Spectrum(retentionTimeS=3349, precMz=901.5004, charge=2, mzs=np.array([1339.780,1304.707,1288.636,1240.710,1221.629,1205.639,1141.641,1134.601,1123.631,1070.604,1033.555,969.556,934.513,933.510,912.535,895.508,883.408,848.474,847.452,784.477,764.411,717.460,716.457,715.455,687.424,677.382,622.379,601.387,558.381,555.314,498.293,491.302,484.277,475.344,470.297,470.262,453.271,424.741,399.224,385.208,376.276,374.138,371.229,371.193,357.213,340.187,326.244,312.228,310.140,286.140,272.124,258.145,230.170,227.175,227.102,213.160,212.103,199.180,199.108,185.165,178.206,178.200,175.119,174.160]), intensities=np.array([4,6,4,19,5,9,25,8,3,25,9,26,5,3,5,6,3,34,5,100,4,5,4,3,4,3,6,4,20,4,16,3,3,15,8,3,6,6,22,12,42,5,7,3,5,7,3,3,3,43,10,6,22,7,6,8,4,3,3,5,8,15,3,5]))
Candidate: GDILVVATGQPEM[+15.9949]VK[+229.1629]
Chance of being right: 99%
Runners-up: -
Modifications: oxidation on M13 and a TMT 6/10/11-plex tag on K15
Elemental formula: C76[13C]4H137N18[15N]O25S
Monoisotopic mass: 1800.9858 Da
Share of listed intensity explained: 72%
Bond coverage: 10 of 14
From protein: C-1-tetrahydrofolate synthase, cytoplasmic (Mthfd1, Q922D8)
Protein positions: 209-223
Taxon: Mus musculus
Stretches of unproven order: G1-I3, G9-Q10, P11-E12
Assigned peaks: 376.28 (y1); 475.34 (y2); 622.38 (y3); 848.47 (y5); 1033.56 (y7); 1134.60 (y8); 1205.64 (y9); 1304.71 (y10); 286.14 (b3); 399.22 (b4); 498.29 (b5); 558.38 (y3-CH4SO); 687.42 (y4-CH4SO); 784.48 (y5-CH4SO); 912.54 (y6-CH4SO); 969.56 (y7-CH4SO); 1070.60 (y8-CH4SO); 1141.64 (y9-CH4SO); 1240.71 (y10-CH4SO); 1339.78 (y11-CH4SO); 258.15 (a3); 371.23 (a4); 470.30 (a5); 312.23 (int. LVV); 326.24 (int. ILV); 374.14 (int. PEM[+15.9949]); 230.17 (cleaved tag)

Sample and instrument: Origin (species): Mus musculus. Sample details: run type: fraction series; material: liver; genotype: Hlcs floxed; time: 24 h fasted; tmt mix: eGFP-injected control and iCre-injected Hlcs liver knockout; fraction: 18. The peptides result from digestion with trypsin. Measured on Orbitrap Fusion Lumos (HCD).